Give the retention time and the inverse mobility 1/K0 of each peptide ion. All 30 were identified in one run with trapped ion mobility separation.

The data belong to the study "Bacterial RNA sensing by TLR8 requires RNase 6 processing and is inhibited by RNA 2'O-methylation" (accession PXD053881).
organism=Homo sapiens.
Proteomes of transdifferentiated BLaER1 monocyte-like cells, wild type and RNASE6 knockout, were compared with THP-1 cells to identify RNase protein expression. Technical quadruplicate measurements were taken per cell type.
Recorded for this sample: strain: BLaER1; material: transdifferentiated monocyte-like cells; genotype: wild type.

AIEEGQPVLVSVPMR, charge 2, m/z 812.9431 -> 1/K0 1.035, RT 64.0 min
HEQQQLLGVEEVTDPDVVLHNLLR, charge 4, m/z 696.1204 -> 1/K0 0.913, RT 86.0 min
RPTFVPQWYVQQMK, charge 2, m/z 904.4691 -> 1/K0 1.096, RT 64.7 min
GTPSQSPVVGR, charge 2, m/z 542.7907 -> 1/K0 0.845, RT 10.6 min
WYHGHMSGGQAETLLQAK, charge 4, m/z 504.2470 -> 1/K0 0.847, RT 38.7 min
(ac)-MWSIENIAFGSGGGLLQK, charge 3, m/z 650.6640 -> 1/K0 0.933, RT 94.1 min
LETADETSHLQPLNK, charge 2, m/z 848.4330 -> 1/K0 1.114, RT 30.1 min
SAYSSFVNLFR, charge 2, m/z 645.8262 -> 1/K0 0.937, RT 81.3 min
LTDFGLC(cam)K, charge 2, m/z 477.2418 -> 1/K0 0.794, RT 36.9 min
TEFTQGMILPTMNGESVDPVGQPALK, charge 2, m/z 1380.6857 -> 1/K0 1.350, RT 82.4 min
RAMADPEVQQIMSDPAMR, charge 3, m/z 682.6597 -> 1/K0 0.843, RT 56.9 min
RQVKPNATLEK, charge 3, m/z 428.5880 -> 1/K0 0.813, RT 6.3 min
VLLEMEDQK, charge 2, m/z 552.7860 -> 1/K0 0.888, RT 34.8 min
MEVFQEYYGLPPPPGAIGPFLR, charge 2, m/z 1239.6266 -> 1/K0 1.289, RT 89.3 min
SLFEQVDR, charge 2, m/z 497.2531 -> 1/K0 0.822, RT 36.8 min
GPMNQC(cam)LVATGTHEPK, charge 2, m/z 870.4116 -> 1/K0 1.109, RT 25.7 min
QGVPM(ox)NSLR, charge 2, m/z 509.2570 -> 1/K0 0.835, RT 12.0 min
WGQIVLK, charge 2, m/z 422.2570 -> 1/K0 0.755, RT 44.1 min
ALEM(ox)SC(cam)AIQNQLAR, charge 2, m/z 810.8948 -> 1/K0 1.027, RT 38.2 min
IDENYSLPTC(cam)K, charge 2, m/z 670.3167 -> 1/K0 0.933, RT 36.7 min
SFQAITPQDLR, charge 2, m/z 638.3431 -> 1/K0 0.921, RT 51.8 min
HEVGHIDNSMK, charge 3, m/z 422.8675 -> 1/K0 0.798, RT 6.8 min
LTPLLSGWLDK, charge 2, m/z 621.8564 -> 1/K0 0.904, RT 81.2 min
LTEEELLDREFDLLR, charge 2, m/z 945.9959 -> 1/K0 1.185, RT 83.3 min
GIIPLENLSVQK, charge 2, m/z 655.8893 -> 1/K0 0.948, RT 69.1 min
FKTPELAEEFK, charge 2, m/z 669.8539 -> 1/K0 0.950, RT 50.3 min
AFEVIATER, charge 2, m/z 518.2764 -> 1/K0 0.861, RT 36.6 min
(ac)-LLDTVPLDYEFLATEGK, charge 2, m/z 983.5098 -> 1/K0 1.164, RT 92.1 min
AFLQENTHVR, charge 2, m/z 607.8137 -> 1/K0 0.901, RT 17.5 min
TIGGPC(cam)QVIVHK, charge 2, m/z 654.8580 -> 1/K0 0.948, RT 23.9 min